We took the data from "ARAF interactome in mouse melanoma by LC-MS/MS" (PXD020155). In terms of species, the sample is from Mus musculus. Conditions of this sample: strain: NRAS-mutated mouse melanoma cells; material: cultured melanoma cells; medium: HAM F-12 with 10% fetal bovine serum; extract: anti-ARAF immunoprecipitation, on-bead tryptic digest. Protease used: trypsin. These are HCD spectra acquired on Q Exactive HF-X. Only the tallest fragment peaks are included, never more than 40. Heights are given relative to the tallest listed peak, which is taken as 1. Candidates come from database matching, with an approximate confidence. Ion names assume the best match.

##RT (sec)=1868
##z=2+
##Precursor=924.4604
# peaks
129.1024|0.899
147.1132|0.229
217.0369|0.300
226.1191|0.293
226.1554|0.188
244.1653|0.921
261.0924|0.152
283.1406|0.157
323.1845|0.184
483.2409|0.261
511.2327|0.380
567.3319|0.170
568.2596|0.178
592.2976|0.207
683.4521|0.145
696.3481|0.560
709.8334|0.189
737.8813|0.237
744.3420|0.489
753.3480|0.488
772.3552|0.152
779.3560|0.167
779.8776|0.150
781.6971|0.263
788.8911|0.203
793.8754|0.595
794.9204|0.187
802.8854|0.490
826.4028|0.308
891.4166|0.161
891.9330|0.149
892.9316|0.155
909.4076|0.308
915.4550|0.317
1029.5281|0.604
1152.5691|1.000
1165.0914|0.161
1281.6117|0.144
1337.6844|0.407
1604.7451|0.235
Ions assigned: 147.1132 [y1], 244.1653 [y2], 567.3319 [y5], 1337.6844 [y12], 737.8813 [y13++], 261.0924 [b2], 511.2327 [b4], 568.2596 [b5], 696.3481 [b6], 1152.5691 [b10], 1281.6117 [b11], 709.8334 [b12++], 753.3480 [b13++], 1604.7451 [b14], 802.8854 [b14++], 129.1024 [y1-H2O], 226.1554 [y2-H2O], 744.3420 [b13-H2O++], 793.8754 [b14-H2O++], 483.2409 [a4], 915.4550 [parent-H2O++], 323.1845 [internal HGK]
Interpretation: MELHGKPMEVEHSVPK, probability 99%
PTMs: none | Formula: C80H130N22O24S2 | Precursor error: -0.4 ppm | Explained intensity: 68% | Backbone bonds with an ion: 11 of 15 | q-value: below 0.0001 | Protein match: Insulin-like growth factor 2 mRNA-binding protein 3 (Igf2bp3, Q9CPN8)